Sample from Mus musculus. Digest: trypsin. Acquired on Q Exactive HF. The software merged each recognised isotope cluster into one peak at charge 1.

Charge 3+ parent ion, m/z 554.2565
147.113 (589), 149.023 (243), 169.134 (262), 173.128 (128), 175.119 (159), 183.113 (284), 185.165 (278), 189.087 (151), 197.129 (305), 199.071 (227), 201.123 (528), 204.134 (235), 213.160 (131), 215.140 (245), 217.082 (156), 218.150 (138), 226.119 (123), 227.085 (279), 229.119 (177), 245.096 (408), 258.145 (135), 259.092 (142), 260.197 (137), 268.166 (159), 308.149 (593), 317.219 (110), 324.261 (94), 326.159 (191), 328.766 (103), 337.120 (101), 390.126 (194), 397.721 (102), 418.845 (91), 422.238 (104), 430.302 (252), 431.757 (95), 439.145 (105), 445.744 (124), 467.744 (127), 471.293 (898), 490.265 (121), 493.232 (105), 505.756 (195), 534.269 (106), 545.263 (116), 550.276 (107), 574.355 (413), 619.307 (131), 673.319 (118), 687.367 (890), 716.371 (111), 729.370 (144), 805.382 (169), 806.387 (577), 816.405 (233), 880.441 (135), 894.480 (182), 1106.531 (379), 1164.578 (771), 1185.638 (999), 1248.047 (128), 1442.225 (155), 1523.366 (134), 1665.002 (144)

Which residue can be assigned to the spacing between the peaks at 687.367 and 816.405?
The step is 129.038; glutamate (E) has residue mass 129.043 and matches it.

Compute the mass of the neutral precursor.
A neutral mass of 1659.748 Da follows from (m/z − 1.00728) × 3.

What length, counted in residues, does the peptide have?
Length: 15 residues.

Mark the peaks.
147.113 -> y1 +K, 218.150 -> y2 +A, 317.219 -> y3 +V, 471.293 -> y5 +PG, 687.367 -> y7 +SE, 816.405 -> y8 +E, 217.082 -> b2 +SE, 201.123 -> y2-17, 199.071 -> b2-18, 189.087 -> a2

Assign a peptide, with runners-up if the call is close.
1. SEQEEELESEPGVAK, 0.99

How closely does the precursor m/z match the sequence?
Calculated m/z: 554.2565; error: +0.1 ppm.

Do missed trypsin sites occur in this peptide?
Missed cleavages: none.